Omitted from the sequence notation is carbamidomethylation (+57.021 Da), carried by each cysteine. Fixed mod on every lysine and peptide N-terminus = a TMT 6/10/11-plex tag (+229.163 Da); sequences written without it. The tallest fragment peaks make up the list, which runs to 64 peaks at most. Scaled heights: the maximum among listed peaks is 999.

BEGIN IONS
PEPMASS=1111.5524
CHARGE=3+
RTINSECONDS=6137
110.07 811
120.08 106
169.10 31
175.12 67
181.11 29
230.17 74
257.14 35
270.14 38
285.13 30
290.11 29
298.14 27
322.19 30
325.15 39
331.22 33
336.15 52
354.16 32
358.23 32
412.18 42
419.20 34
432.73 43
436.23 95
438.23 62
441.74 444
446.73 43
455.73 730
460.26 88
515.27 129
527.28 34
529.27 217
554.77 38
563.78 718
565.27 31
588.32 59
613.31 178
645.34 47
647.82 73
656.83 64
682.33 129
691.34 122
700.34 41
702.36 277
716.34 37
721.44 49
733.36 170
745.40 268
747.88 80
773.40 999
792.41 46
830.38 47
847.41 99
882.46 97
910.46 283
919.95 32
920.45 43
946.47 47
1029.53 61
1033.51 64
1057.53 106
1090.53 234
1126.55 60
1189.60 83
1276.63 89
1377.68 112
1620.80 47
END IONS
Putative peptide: TEQGGAHFS(-h2o)VSSLAEGSVTSVGSVNPAENFR
Probability: 90%
Elemental formula: C140[13C]4H223N40[15N]O50 | Bonds covered: 26 of 30 | Protein match: X-ray repair cross-complementing protein 5 (XRCC5, P13010) | Observed mass: 3331.635 Da
Matched peaks: 175.12 y(1), 322.19 y(2), 436.23 y(3), 565.27 y(4), 733.36 y(6), 847.41 y(7), 946.47 y(8), 1033.51 y(9), 1090.53 y(10), 1189.60 y(11), 1276.63 y(12), 1377.68 y(13), 1620.80 y(16), 331.22 b(1), 460.26 b(2), 588.32 b(3), 645.34 b(4), 702.36 b(5), 773.40 b(6), 910.46 b(7), 455.73 b(7)++, 1057.53 b(8), 529.27 b(8)++, 1126.55 b(9), 563.78 b(9)++, 613.31 b(10)++, 656.83 b(11)++, 700.34 b(12)++, 792.41 b(14)++, 419.20 y(3)-NH3, 716.34 y(6)-NH3, 830.38 y(7)-NH3, 446.73 b(7)-H2O++, 554.77 b(9)-H2O++, 647.82 b(11)-H2O++, 691.34 b(12)-H2O++, 747.88 b(13)-H2O++, 919.95 b(17)-H2O++, 920.45 b(17)-NH3++, 745.40 a(6), 882.46 a(7), 1029.53 a(8), 169.10 int S(-h2o)V, 257.14 int HF-CO, 285.13 int HF, 298.14 int PAE, 336.15 int HFS(-h2o)-H2O, 354.16 int HFS(-h2o), 412.18 int NPAE, 110.07 H immonium, 120.08 F immonium, 230.17 intact tag

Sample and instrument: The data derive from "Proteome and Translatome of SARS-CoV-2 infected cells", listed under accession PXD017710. The sample was prepared from Homo sapiens. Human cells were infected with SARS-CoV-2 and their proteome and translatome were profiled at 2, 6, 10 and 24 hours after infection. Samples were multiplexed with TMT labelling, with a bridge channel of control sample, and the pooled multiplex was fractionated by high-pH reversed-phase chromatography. Recorded for this sample: run type: fraction series; material: cells; fraction: 7. The protein sample was treated with trypsin for digestion. The fragmentation method was HCD, and the measurements were made on Q Exactive HF.